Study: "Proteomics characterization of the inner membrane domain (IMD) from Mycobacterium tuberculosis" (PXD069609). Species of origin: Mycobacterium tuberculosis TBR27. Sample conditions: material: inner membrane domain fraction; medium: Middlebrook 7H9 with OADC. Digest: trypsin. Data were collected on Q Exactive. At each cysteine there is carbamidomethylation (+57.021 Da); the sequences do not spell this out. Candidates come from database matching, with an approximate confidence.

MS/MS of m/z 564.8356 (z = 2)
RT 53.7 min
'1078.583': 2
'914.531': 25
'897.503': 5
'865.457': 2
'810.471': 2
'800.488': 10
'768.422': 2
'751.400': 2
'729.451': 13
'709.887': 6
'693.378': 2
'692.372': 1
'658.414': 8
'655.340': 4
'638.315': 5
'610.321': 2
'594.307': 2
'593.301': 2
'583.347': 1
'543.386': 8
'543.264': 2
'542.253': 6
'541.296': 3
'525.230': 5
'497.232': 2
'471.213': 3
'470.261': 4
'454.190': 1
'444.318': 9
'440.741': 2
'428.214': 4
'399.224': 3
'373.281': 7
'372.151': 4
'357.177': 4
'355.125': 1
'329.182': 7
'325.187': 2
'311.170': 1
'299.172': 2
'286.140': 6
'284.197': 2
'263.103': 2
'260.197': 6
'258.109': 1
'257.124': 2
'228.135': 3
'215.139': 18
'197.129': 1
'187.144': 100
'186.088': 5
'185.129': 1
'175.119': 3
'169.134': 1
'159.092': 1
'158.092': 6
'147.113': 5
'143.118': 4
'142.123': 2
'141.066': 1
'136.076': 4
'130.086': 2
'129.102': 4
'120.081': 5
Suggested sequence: TLNAADVALLK (confidence 99%)
Chemical formula: C50H89N13O16
Precursor mass error: +1.4 ppm
Matched intensity: 75%
From protein: Isoniazid-induced protein IniC (iniC, P9WJ95)
Residues whose order the peaks leave open: T1-L2
Peak labels: 147.113: y1, 260.197: y2, 373.281: y3, 444.318: y4, 543.386: y5, 658.414: y6, 729.451: y7, 800.488: y8, 914.531: y9, 215.139: b2, 329.182: b3, 129.102: y1-H2O, 130.086: y1-NH3, 897.503: y9-NH3, 197.129: b2-H2O, 311.170: b3-H2O, 187.144: a2, 158.092: int(NA-CO), 185.129: int(AL), 186.088: int(NA), 228.135: int(LN), 257.124: int(NAA), 258.109: int(AAD), 284.197: int(VAL), 286.140: int(ADV), 299.172: int(LNA), 357.177: int(AADV), 372.151: int(NAAD), 399.224: int(DVAL), 159.092: int(NA-CO) iso1